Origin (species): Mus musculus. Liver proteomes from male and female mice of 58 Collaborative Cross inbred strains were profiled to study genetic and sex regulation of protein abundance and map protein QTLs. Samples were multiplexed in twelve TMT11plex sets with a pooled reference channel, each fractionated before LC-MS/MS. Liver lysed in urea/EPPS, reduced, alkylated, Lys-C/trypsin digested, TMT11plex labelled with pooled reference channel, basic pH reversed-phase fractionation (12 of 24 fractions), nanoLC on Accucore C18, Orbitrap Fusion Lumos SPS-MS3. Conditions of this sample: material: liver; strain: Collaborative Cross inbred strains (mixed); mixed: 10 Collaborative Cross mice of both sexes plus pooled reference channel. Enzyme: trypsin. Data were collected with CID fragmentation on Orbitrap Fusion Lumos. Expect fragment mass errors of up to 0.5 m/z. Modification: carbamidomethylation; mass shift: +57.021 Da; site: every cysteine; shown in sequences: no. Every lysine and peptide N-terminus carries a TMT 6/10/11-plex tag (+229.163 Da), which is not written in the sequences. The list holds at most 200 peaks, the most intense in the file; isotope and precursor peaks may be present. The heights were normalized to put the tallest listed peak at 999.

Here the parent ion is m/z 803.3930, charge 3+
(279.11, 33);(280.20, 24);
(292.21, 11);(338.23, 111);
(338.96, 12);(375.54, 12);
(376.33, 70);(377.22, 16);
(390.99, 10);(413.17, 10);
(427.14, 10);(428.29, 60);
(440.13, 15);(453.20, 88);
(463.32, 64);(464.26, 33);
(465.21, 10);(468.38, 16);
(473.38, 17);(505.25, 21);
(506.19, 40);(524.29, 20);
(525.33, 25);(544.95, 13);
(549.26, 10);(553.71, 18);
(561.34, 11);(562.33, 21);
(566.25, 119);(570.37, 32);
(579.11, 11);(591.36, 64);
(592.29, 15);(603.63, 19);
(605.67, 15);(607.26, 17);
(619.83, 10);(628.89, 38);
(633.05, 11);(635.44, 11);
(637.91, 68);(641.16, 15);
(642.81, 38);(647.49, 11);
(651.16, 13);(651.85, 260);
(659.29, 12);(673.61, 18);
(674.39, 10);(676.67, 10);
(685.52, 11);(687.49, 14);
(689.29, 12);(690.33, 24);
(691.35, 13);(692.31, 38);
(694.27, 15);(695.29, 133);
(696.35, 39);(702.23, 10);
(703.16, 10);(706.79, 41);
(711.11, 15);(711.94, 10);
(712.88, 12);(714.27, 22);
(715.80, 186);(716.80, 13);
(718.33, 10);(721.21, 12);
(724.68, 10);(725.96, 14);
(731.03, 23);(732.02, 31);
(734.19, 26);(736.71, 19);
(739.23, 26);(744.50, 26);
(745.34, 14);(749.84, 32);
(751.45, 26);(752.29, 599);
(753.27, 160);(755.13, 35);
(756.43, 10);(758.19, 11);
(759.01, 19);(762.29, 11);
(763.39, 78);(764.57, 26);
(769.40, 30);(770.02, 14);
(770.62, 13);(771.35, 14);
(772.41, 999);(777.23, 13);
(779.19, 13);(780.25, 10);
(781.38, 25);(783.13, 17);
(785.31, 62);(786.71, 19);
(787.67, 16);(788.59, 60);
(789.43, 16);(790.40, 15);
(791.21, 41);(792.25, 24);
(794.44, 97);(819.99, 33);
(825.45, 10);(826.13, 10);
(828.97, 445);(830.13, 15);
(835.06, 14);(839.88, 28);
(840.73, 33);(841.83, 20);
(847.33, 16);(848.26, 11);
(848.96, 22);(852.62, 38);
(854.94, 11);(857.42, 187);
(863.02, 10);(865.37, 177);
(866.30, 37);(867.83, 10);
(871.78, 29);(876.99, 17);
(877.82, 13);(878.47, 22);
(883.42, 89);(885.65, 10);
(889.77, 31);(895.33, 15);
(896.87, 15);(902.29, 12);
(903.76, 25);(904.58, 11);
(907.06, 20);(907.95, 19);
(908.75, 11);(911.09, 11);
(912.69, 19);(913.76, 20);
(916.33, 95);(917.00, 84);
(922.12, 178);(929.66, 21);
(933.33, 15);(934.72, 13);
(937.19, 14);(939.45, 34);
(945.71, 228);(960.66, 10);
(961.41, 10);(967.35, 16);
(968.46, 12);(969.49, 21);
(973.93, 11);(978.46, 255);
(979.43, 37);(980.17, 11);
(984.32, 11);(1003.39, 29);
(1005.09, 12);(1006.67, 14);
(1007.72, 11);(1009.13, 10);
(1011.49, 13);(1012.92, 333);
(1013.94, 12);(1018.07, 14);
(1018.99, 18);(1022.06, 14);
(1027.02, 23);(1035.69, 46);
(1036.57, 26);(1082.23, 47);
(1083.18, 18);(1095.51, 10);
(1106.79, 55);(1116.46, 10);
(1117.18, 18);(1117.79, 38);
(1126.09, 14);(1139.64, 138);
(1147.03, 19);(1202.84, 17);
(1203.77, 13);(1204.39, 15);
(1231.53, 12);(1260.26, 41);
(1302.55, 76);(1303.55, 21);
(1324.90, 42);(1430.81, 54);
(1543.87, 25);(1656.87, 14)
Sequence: VVYTCDDGYQLLGEIDYR
Certainty: 99%
PTMs: only the fixed ones
Elemental formula: C104[13C]4H163N24[15N]O35S
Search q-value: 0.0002
From protein: Complement factor H (Cfh, P06909)
Organism: Mus musculus
Observed mass: 2407.157 Da
Order not fixed by the main ion series: V1-V2, C5-G8, Y17-R18
Annotation: 338.23 is y2 | 428.29 is b2 | 453.20 is y3 | 566.25 is y4 | 591.36 is b3 | 592.29 is b3 iso1 | 651.85 is b9(2+) | 692.31 is b4 | 695.29 is y5 | 696.35 is y5 iso1 | 706.79 is b10-H2O(2+) | 715.80 is b10(2+) | 752.29 is y6 | 753.27 is y6 iso1 | 772.41 is b11(2+) | 828.97 is b12(2+) | 857.42 is b13(2+) | 865.37 is y7 | 866.30 is y7 iso1 | 922.12 is b14(2+) | 939.45 is a6 | 969.49 is b15-H2O(2+) | 978.46 is y8 | 979.43 is y8 iso1 | 1139.64 is b8 | 1302.55 is b9 | 1303.55 is b9 iso1